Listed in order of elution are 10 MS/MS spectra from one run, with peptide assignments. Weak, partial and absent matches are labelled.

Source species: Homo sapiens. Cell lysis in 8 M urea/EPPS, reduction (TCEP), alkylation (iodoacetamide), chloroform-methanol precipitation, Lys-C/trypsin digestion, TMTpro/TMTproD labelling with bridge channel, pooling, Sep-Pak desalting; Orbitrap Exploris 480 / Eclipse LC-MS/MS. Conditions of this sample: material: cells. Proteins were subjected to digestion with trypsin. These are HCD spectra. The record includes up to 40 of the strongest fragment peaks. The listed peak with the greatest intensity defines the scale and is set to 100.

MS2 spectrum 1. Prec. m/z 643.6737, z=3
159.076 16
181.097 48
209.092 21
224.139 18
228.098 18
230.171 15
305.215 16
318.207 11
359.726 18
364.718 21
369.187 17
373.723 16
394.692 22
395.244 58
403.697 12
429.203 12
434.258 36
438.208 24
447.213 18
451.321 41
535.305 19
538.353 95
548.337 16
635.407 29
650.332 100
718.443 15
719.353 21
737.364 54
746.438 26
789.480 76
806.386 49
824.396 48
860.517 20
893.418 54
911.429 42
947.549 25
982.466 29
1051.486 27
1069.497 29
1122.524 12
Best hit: [TMTpro]-ETDSSSASAAT[Dehydrated]PSK[TMTpro]
Estimated confidence: very likely
Peak annotations:
mz,ion
451.321,y_1 +K[TMTpro]
538.353,y_2 +S
635.407,y_3 +P
318.207,y_3^2
718.443,y_4 +T[Dehydrated]
359.726,y_4^2
789.480,y_5 +A
395.244,y_5^2
860.517,y_6 +A
947.549,y_7 +S
434.258,b_1 +[TMTpro]-E
535.305,b_2 +T
650.332,b_3 +D
737.364,b_4 +S
824.396,b_5 +S
911.429,b_6 +S
982.466,b_7 +A
1069.497,b_8 +S
719.353,b_4-H2O
806.386,b_5-H2O
893.418,b_6-H2O
1051.486,b_8-H2O
1122.524,b_9-H2O
159.076,int SA
181.097,int T[Dehydrated]P
305.215,tag ion

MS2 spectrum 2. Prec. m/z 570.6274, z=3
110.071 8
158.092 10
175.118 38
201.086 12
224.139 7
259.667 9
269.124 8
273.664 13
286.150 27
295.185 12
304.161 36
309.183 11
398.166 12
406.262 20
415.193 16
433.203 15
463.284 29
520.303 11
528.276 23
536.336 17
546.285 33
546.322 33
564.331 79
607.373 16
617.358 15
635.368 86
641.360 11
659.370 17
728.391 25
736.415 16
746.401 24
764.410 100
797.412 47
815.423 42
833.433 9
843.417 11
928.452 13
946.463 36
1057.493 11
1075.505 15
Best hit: [TMTpro]-TGTAEMSSILEE[Dehydrated]R
Estimated confidence: long shot
Could also be: [TMTpro]-TGTAEMSS[Dehydrated]ILEER (long shot); [TMTpro]-TGTAEMS[Dehydrated]SILEER (long shot); [TMTpro]-TGTAEMSSILE[Dehydrated]ER (long shot)
Peak annotations for the leading candidate:
mz,ion
175.118,y_1 +R
286.150,y_2 +E[Dehydrated]
415.193,y_3 +E
528.276,y_4 +L
641.360,y_5 +I
728.391,y_6 +S
815.423,y_7 +S
946.463,y_8 +M
1075.505,y_9 +E
406.262,b_1 +[TMTpro]-T
463.284,b_2 +G
564.331,b_3 +T
635.368,b_4 +A
764.410,b_5 +E
158.092,y_1-NH3
269.124,y_2-NH3
398.166,y_3-NH3
797.412,y_7-H2O
928.452,y_8-H2O
1057.493,y_9-H2O
546.322,b_3-H2O
617.358,b_4-H2O
746.401,b_5-H2O
536.336,a_3
607.373,a_4
736.415,a_5
201.086,int AE

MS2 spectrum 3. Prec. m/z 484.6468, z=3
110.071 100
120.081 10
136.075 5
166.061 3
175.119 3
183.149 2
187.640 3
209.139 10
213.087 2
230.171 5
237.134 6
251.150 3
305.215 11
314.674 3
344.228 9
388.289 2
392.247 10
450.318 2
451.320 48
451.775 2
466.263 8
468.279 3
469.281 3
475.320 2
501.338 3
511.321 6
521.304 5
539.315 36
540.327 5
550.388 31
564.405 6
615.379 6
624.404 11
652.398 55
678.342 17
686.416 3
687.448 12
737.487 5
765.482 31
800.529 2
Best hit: [TMTpro]-SFLIHVK[TMTpro]
Estimated confidence: near certain
Peak annotations:
mz,ion
451.320,y_1 +K[TMTpro]
550.388,y_2 +V
687.448,y_3 +H
344.228,y_3^2
800.529,y_4 +I
392.247,b_1 +[TMTpro]-S
539.315,b_2 +F
652.398,b_3 +L
765.482,b_4 +I
451.775,b_5^2 +H
521.304,b_2-H2O
511.321,a_2
624.404,a_3
737.487,a_4
209.139,int HV-CO
237.134,int HV
251.150,int IH
110.071,immonium H
120.081,immonium F
305.215,tag ion

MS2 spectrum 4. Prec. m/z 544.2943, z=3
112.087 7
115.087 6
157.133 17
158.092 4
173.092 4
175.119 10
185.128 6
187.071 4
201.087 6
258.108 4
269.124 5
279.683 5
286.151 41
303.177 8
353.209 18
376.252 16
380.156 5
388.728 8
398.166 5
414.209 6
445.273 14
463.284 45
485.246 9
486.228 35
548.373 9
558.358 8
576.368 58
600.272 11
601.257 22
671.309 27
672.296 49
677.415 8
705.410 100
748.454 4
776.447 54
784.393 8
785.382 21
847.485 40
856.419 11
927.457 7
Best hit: [TMTpro]-ASLEAAIADAE[Dehydrated]QR
Estimated confidence: likely
Could also be: [TMTpro]-ASLEAAIAD[Dehydrated]AEQR (long shot)
Peak annotations for the leading candidate:
mz,ion
175.119,y_1 +R
303.177,y_2 +Q
414.209,y_3 +E[Dehydrated]
485.246,y_4 +A
600.272,y_5 +D
671.309,y_6 +A
784.393,y_7 +I
376.252,b_1 +[TMTpro]-A
463.284,b_2 +S
576.368,b_3 +L
705.410,b_4 +E
776.447,b_5 +A
847.485,b_6 +A
158.092,y_1-NH3
286.151,y_2-NH3
445.273,b_2-H2O
558.358,b_3-H2O
548.373,a_3
677.415,a_4
748.454,a_5
157.133,int AI-CO
173.092,int EA-CO
185.128,int AI
187.071,int AD
201.087,int EA
258.108,int ADA
112.087,immonium R-NH3

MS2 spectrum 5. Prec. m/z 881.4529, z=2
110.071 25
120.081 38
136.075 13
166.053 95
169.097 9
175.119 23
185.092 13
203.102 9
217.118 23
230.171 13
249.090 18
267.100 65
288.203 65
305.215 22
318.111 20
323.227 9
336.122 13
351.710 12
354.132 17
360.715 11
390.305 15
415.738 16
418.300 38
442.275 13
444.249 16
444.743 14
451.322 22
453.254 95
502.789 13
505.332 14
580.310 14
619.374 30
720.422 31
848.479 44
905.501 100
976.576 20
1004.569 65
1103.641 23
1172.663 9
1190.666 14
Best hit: [TMTpro]-LSNTQGVVSAFSTM[Oxidation]
Estimated confidence: near certain
Peak annotations:
mz,ion
166.053,y_1 +M[Oxidation]
267.100,y_2 +T
354.132,y_3 +S
418.300,b_1 +[TMTpro]-L
505.332,b_2 +S
619.374,b_3 +N
720.422,b_4 +T
848.479,b_5 +Q
905.501,b_6 +G
1004.569,b_7 +V
1103.641,b_8 +V
1190.666,b_9 +S
203.102,y_2-CH4SO
249.090,y_2-H2O
336.122,y_3-H2O
1172.663,b_9-H2O
390.305,a_1
976.576,a_7
120.081,immonium F
305.215,tag ion

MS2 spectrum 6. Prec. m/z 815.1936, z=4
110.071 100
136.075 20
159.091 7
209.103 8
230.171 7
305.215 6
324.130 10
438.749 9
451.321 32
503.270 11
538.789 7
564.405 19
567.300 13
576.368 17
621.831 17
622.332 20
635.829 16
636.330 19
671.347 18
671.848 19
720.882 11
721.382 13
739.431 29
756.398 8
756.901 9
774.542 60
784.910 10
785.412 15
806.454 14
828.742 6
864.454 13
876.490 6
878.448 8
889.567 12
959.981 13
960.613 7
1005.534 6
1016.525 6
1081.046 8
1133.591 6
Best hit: [TMTpro]-TVAYHEAGHAVAGWYLEHADPLLK[TMTpro] at M+1
Estimated confidence: near certain
Peak annotations:
mz,ion
451.321,y_1 +K[TMTpro]
564.405,y_2 +L
774.542,y_4 +PL
889.567,y_5 +D
960.613,y_6 +A
576.368,b_3 +[TMTpro]-TVA
739.431,b_4 +Y
876.490,b_5 +H
438.749,b_5^2
1005.534,b_6 +E
503.270,b_6^2
538.789,b_7^2 +A
1133.591,b_8 +G
567.300,b_8^2
635.829,b_9^2 +H
671.347,b_10^2 +A
720.882,b_11^2 +V
756.398,b_12^2 +A
784.910,b_13^2 +G
209.103,int HA
324.130,int HAD
110.071,immonium H
136.075,immonium Y
159.091,immonium W
305.215,tag ion
636.330,b_9^2 isotope
671.848,b_10^2 isotope
721.382,b_11^2 isotope
756.901,b_12^2 isotope
785.412,b_13^2 isotope

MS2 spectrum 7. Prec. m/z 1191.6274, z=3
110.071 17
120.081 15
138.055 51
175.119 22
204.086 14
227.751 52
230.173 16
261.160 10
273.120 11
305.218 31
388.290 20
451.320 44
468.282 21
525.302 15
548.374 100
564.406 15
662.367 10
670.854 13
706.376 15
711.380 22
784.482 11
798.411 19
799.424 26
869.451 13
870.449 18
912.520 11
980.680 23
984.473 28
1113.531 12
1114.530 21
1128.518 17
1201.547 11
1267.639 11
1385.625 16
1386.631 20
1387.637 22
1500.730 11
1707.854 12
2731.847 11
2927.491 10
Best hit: [TMTpro]-YGWSADESGQIFIC[Carbamidomethyl]SQEESIK[TMTpro]PK[TMTpro] at M+1
Estimated confidence: near certain
Peak annotations:
mz,ion
451.320,y_1 +K[TMTpro]
548.374,y_2 +P
980.680,y_3 +K[TMTpro]
468.282,b_1 +[TMTpro]-Y
525.302,b_2 +G
711.380,b_3 +W
798.411,b_4 +S
869.451,b_5 +A
984.473,b_6 +D
1113.531,b_7 +E
1385.625,b_10 +SGQ
273.120,int SGQ
120.081,immonium F
305.218,tag ion
870.449,b_5 isotope
1114.530,b_7 isotope
1386.631,b_10 isotope
1387.637,b_10 2nd isotope

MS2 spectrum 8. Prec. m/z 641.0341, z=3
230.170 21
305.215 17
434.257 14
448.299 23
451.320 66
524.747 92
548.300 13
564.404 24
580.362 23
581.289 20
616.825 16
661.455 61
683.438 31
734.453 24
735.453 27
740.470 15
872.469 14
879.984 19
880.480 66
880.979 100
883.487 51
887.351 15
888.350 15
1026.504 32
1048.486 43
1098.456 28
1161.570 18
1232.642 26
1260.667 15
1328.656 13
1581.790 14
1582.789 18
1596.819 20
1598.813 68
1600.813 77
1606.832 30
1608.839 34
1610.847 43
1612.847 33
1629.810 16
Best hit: [TMTpro]-ENLSYDLVPLK[TMTpro], carrying a sodium ion in place of a proton (+21.982 Da) at an undetermined site
Estimated confidence: very likely
Peak annotations:
mz,ion
451.320,y_1 +K[TMTpro]
564.404,y_2 +L
661.455,y_3 +P
434.257,b_1 +[TMTpro]-E
548.300,b_2 +N
1048.486,b_6
1161.570,b_7 +L
305.215,tag ion

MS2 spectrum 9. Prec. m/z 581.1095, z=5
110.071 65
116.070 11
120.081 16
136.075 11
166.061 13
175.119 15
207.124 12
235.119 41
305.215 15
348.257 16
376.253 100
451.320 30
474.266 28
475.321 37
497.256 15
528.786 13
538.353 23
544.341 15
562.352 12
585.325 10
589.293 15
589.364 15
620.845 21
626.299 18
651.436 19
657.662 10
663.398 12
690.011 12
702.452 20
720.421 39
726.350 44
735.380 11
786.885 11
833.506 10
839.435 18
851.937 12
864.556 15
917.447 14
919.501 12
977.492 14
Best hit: [TMTpro]-AVSTGLPHMIQELQN[Deamidated]HIHDEGLR at M+1
Estimated confidence: toss-up
Could also be: [TMTpro]-AVSTGLPHMIQELQNHIHDEGLR at M+2 (long shot); [TMTpro]-AVSTGLPHMIQ[Deamidated]ELQNHIHDEGLR at M+1 (long shot); [TMTpro]-AVSTGLPHMIQELQ[Deamidated]NHIHDEGLR at M+1 (long shot)
Peak annotations for the leading candidate:
mz,ion
175.119,y_1 +R
474.266,y_4 +EGL
589.293,y_5 +D
726.350,y_6 +H
839.435,y_7 +I
851.937,y_14^2
917.447,y_15^2 +M
657.662,y_16^3 +H
690.011,y_17^3 +P
376.253,b_1 +[TMTpro]-A
475.321,b_2 +V
562.352,b_3 +S
663.398,b_4 +T
720.421,b_5 +G
833.506,b_6 +L
544.341,b_3-H2O
348.257,a_1
207.124,int PH-CO
235.119,int PH
110.071,immonium H
305.215,tag ion

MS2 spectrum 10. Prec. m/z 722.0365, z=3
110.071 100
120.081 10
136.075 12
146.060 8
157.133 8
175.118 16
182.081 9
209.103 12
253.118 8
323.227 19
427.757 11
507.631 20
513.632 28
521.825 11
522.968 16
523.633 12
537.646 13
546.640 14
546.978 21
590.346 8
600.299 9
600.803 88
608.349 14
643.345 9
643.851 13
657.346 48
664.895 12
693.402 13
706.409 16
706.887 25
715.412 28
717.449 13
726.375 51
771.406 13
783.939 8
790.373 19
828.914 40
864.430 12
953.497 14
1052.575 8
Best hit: [TMTpro]-ADIIHAC[Carbamidomethyl]DIVEDAAIAY
Estimated confidence: near certain
Peak annotations:
mz,ion
182.081,y_1 +Y
253.118,y_2 +A
717.449,b_4
427.757,b_5^2 +H
600.803,b_8^2 +AC[Carbamidomethyl]D
657.346,b_9^2 +I
706.887,b_10^2 +V
771.406,b_11^2 +E
828.914,b_12^2 +D
864.430,b_13^2 +A
209.103,int HA
110.071,immonium H
136.075,immonium Y